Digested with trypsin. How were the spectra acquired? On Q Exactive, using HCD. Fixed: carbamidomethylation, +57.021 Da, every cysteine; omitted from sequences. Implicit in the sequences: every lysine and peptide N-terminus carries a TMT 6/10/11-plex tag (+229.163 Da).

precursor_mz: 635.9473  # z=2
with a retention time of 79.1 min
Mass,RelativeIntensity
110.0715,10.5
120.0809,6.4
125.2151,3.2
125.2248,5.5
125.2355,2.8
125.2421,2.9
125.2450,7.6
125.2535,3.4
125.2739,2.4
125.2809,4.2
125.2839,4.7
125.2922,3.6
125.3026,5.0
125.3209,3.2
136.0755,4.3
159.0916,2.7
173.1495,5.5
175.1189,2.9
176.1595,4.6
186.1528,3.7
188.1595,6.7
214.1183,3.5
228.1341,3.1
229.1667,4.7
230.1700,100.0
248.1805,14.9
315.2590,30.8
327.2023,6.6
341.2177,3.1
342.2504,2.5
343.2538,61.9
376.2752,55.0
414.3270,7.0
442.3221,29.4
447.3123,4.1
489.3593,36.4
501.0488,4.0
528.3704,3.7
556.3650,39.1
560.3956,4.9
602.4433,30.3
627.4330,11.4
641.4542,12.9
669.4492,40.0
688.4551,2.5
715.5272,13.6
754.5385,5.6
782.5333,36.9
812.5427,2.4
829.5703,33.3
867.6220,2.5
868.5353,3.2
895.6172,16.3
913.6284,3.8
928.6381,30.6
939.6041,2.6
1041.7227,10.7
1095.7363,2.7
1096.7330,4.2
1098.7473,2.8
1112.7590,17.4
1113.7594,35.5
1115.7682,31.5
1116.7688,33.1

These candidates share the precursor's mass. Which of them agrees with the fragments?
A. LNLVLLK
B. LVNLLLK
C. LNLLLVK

B

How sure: 99%
Assigned peaks: internal VN = 214.1183 | internal NL = 228.1341 | tag ion = 230.1700 | a1 = 315.2590 | internal VNL = 327.2023 | internal NLL = 341.2177 | b1 = 343.2538 | y1 = 376.2752 | a2 = 414.3270 | b2 = 442.3221 | y2 = 489.3593 | a3 = 528.3704 | b3 = 556.3650 | y3 = 602.4433 | precursor-17^2 = 627.4330 | a4 = 641.4542 | b4 = 669.4492 | y4 = 715.5272 | a5 = 754.5385 | b5 = 782.5333 | y5-17 = 812.5427 | y5 = 829.5703 | a6 = 867.6220 | b6 = 895.6172 | y6 = 928.6381